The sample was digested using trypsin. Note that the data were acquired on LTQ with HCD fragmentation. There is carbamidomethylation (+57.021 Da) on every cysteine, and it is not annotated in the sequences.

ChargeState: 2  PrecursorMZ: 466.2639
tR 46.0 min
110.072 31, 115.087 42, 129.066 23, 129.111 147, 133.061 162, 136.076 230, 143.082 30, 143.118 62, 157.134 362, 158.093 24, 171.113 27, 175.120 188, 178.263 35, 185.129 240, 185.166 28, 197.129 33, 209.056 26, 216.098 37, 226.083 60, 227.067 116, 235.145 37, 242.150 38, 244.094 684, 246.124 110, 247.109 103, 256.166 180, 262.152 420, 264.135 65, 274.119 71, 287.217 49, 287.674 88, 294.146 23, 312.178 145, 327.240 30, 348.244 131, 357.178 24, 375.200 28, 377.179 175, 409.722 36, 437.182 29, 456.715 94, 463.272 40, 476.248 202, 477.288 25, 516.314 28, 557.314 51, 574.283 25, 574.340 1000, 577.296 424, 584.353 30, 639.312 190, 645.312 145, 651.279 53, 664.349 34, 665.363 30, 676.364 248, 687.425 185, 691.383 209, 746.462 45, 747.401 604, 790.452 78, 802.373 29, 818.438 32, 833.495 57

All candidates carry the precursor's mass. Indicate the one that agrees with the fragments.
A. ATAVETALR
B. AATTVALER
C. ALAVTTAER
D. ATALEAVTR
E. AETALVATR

C, that is, ALAVTTAER. In terms of matched b and y ions, the counts are 1 for A, 2 for B, 8 for C, 1 for D and 1 for E.

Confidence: very strong
Labelled peaks: 175.120 = y1 | 375.200 = y3 | 476.248 = y4 | 577.296 = y5 | 676.364 = y6 | 747.401 = y7 | 185.129 = b2 | 256.166 = b3 | 158.093 = y1-NH3 | 157.134 = a2